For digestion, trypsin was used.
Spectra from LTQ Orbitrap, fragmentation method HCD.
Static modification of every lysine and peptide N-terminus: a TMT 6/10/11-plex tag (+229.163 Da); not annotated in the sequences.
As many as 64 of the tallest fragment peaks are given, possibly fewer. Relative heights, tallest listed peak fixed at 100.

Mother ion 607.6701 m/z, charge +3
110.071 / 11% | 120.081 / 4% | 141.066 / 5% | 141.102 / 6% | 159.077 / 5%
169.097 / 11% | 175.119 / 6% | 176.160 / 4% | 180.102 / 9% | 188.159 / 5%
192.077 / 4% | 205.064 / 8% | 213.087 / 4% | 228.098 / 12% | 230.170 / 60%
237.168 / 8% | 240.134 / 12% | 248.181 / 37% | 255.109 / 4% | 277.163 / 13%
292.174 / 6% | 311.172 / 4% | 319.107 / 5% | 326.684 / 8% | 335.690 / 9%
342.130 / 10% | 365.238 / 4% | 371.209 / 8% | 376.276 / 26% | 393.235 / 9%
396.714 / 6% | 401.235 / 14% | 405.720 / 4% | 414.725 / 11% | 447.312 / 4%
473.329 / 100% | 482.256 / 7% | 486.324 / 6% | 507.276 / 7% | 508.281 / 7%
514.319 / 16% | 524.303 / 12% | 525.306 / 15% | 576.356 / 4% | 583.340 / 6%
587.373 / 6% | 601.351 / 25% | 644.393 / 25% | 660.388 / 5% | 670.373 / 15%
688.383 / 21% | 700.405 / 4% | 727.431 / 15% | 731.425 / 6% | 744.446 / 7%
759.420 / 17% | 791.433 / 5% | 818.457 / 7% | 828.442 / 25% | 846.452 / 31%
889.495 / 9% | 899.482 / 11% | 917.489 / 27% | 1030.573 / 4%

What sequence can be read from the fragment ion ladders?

With m/z 607.6701 and charge 3+, the precursor has a neutral mass of 1819.988 Da.

The y ladder begins at 19.018 (water plus a proton) and is read from the C-terminus:
y1 376.276: +357.258 = K(+229.16)
y2 473.329: +97.053 = P
y3 587.373: +114.044 = N
y4 644.393: +57.020 = G
y5 791.433: +147.040 = M(+15.99)
Subtract the last y ion from the whole peptide (MH+): 1029.56 = residues not identified by this step

Here is the b series, read from the N-terminus and starting from a proton (1.007):
b2 401.235: +400.228 = a gap that fits G + N, after taking off the terminal +229.16 (order open)
b3 514.319: +113.084 = L/I
b4 601.351: +87.032 = S
b5 688.383: +87.032 = S
b6 759.420: +71.037 = A
b7 846.452: +87.032 = S
b8 917.489: +71.037 = A
b9 1030.573: +113.084 = L/I

Combined: [gap 400.228]LSSASALM(+15.99)GNPK. These steps give only the mass of each gap. I and L are not distinguished.

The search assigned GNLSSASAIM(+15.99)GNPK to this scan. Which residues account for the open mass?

Gap 400.228 -> (+229.16)-GN (400.227)
Calculated mass 1819.987 Da; observed 1819.988 Da.

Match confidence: almost certain, 99%
Assignments: 473.329 (y(2)+), 230.170 (intact tag), 846.452 (b(7)+), 917.489 (b(8)+), 376.276 (y(1)+), 601.351 (b(4)+), 644.393 (y(4)+), 828.442 (b(7)-H2O+), 688.383 (b(5)+), 759.420 (b(6)+), 514.319 (b(3)+), 670.373 (b(5)-H2O+), 727.431 (y(5)-CH4SO+), 401.235 (b(2)+), 899.482 (b(8)-H2O+), 889.495 (a(8)+), 237.168 (y(2)++), 205.064 (internal M(+15.99)G), 818.457 (a(7)+), 583.340 (b(4)-H2O+), 486.324 (a(3)+), 731.425 (a(6)+), 587.373 (y(3)+), 660.388 (a(5)+), 791.433 (y(5)+), 141.066 (internal SA-H2O), 319.107 (internal M(+15.99)GN), 159.077 (internal SA), 1030.573 (b(9)+)